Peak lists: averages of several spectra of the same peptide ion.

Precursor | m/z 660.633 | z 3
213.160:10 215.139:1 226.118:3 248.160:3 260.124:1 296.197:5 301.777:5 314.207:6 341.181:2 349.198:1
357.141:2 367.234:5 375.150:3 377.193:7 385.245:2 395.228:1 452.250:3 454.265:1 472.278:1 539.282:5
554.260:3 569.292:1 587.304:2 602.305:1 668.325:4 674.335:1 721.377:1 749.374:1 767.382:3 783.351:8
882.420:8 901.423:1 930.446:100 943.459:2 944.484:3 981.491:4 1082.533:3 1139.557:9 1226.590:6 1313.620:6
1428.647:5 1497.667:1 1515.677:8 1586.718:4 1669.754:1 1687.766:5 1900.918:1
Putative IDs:
* VITASDSS[+79.9663]GTVVDESGFTK | weak
* VITASDS[+79.9663]SGTVVDESGFTK | very weak
* VITAS[+79.9663]DSSGTVVDESGFTK | very weak
Fragment ions, assuming the first: 213.16: b2 | 1139.56: y11 | 882.42: y8 | 783.35: y7 | 314.21: b3 | 367.23: b4-H2O | 296.20: b3-H2O | 539.28: y5 | 981.49: y9 | 668.33: y6 | 1082.53: y10 | 375.15: int(TASD) | 248.16: y2 | 452.25: y4 | 385.25: b4 | 587.30: b6 | 472.28: b5 | 395.23: y3 | 454.27: b5-H2O | 901.42: b10-H3PO4 | 674.34: b7 | 260.12: int(TAS) | 569.29: b6-H2O | 1669.75: y17-H3PO4 | 1497.67: y15-H3PO4

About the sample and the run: The biological source of the sample is Escherichia coli. How were the ions fragmented? By HCD.